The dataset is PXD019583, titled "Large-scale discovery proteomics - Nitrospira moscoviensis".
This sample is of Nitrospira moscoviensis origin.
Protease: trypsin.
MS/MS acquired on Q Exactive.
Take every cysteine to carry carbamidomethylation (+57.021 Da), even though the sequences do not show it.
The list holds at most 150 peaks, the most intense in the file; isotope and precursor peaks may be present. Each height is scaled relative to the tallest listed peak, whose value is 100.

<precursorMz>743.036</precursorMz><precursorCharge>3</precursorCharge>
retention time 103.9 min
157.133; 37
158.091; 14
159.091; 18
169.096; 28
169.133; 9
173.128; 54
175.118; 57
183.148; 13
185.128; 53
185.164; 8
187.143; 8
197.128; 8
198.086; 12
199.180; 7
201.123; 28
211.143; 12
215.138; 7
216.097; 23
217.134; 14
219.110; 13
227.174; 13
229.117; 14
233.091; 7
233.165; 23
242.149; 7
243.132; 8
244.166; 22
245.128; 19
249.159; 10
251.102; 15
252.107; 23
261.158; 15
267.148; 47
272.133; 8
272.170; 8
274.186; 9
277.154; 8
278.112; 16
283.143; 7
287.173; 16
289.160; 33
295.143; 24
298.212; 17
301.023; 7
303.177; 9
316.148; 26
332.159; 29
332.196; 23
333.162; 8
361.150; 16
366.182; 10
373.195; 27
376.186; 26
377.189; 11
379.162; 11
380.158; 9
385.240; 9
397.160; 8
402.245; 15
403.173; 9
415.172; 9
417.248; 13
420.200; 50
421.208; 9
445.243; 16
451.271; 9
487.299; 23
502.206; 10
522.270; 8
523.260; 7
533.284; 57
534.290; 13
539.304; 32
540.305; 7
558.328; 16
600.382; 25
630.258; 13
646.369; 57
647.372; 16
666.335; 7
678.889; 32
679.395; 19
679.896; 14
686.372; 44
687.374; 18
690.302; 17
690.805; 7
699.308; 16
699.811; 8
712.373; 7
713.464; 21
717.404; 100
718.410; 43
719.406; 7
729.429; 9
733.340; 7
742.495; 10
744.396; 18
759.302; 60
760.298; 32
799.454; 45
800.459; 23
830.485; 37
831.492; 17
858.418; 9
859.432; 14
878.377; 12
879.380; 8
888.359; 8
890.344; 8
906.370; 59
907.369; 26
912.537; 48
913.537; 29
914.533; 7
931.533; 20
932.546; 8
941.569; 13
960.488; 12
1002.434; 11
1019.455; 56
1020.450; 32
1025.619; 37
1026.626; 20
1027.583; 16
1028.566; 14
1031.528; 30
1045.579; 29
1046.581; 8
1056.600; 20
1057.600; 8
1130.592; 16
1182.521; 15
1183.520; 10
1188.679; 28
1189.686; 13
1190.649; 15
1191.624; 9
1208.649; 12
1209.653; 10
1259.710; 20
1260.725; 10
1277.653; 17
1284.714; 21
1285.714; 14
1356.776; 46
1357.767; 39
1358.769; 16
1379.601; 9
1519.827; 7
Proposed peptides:
* HNYSQEFLYNTLAILMGGR: firm
Mods: none | Molecular formula: C100H151N27O29S | Calculated mass: 2226.0892 Da | Cleavages seen: 16 of 18 | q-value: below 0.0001 | Observed mass: 2226.086 Da
Peak labels:
158.091 y1-NH3
175.118 y1
252.107 b2
267.148 y5++
272.133 y3-NH3
289.160 y3
298.212 internal LAI
361.150 internal YSQ-H2O
379.162 internal YSQ
380.158 b6++
397.160 b3-H2O
403.173 y4-NH3
415.172 b3
420.200 y4
421.208 y4 iso1
502.206 b4
533.284 y5
534.290 y5 iso1
630.258 b5
646.369 y6
647.372 y6 iso1
690.302 b11-H2O++
690.805 b11-H2O++ iso1
699.308 b11++
699.811 b11++ iso1
717.404 y7
718.410 y7 iso1
759.302 b6
760.298 b6 iso1
830.485 y8
831.492 y8 iso1
878.377 a7
879.380 a7 iso1
888.359 b7-H2O
906.370 b7
907.369 b7 iso1
931.533 y9
1002.434 b8-NH3
1019.455 b8
1020.450 b8 iso1
1028.566 y10-NH3
1045.579 y10
1046.581 y10 iso1
1182.521 b9
1183.520 b9 iso1
1191.624 y11-NH3
1208.649 y11
1209.653 y11 iso1
1379.601 b11-H2O
Likely also present: LAFFLDYPAYLLLFHQVR/3 at m/z 742.74, with b2 185.128, y2 274.186, b3 332.196, y3 402.245, y4 539.304, y5 686.372, y6 799.454, y7 912.537, y8 1025.619, y9 1188.679, y11 1356.776, y12 1519.827